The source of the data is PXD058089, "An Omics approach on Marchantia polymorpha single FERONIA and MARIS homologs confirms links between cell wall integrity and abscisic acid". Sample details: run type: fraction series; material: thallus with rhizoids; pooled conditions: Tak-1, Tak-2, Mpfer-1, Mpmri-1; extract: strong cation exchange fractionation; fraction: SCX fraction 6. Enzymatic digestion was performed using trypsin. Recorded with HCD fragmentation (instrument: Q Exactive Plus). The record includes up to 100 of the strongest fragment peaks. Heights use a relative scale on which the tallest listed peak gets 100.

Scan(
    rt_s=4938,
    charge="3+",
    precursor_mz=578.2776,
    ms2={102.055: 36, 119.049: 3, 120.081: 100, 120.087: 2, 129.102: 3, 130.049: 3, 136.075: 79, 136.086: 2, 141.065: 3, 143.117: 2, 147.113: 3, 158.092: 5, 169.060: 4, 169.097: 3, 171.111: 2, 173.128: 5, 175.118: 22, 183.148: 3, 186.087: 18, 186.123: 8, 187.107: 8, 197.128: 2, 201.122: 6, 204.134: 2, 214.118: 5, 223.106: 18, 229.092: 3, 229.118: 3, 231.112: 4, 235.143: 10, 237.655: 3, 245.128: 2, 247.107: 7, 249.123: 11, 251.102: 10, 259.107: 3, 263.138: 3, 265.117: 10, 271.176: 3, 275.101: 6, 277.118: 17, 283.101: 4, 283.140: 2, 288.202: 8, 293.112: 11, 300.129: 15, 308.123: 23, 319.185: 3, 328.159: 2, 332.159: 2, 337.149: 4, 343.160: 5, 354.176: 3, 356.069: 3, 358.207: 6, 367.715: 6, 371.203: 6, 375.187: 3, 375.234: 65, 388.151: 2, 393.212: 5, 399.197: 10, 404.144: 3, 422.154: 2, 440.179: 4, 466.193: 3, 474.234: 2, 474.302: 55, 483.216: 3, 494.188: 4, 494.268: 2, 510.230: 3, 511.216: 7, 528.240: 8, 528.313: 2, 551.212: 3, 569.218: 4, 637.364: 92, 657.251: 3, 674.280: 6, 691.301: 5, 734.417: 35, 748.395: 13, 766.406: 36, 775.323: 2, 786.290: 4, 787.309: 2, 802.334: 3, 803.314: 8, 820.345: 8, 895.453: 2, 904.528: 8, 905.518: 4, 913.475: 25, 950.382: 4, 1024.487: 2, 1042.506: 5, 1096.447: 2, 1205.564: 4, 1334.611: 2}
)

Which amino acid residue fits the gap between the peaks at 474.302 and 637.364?
Between the peaks lies a gap of 163.062, matching tyrosine (Y), for which the residue mass is 163.063.

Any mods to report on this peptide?
The answer is no.

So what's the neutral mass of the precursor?
(m/z − 1.00728) × 3 = 1731.811 Da.

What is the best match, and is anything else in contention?
* ANNVEYEFEYVSLR (prob. 99%)

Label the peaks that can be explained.
102.055 -> imm. E, 120.081 -> imm. F, 136.075 -> imm. Y, 158.092 -> a2, 169.060 -> b2-NH3, 169.097 -> internal VS-H2O, 173.128 -> internal SL-CO, 175.118 -> y1, 186.087 -> b2, 186.123 -> internal NV-CO, 187.107 -> internal VS, 201.122 -> internal SL, 214.118 -> internal NV, 229.092 -> internal NN, 229.118 -> internal VE, 235.143 -> internal YV-CO, 237.655 -> y4++, 249.123 -> internal EF-CO, 259.107 -> internal EF-H2O, 263.138 -> internal YV, 265.117 -> internal EY-CO, 271.176 -> y2-NH3, 275.101 -> internal EY-H2O, 277.118 -> internal EF, 283.101 -> b3-NH3, 288.202 -> y2, 293.112 -> internal EY, 300.129 -> b3, 319.185 -> y5++, 328.159 -> internal NNV, 343.160 -> internal NVE, 358.207 -> y3-NH3, 371.203 -> a4, 375.234 -> y3, 399.197 -> b4, 404.144 -> internal EYE-H2O, 422.154 -> internal EYE, 440.179 -> internal YEF, 474.302 -> y4, 510.230 -> b5-H2O, 511.216 -> b5-NH3, 528.240 -> b5, 569.218 -> internal EYEF, 637.364 -> y5, 674.280 -> b6-NH3, 691.301 -> b6, 748.395 -> y6-H2O, 766.406 -> y6, 802.334 -> b7-H2O, 803.314 -> b7-NH3, 820.345 -> b7, 913.475 -> y7, 950.382 -> b8-NH3, 1096.447 -> b9, 1334.611 -> y10

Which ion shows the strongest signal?
At m/z 120.081 the ion is imm. F, which denotes the immonium ion of phenylalanine.

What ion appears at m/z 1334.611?
The peak at m/z 1334.611 comes from y10, that is, the last 10 residues (EYEFEYVSLR), charge 1+.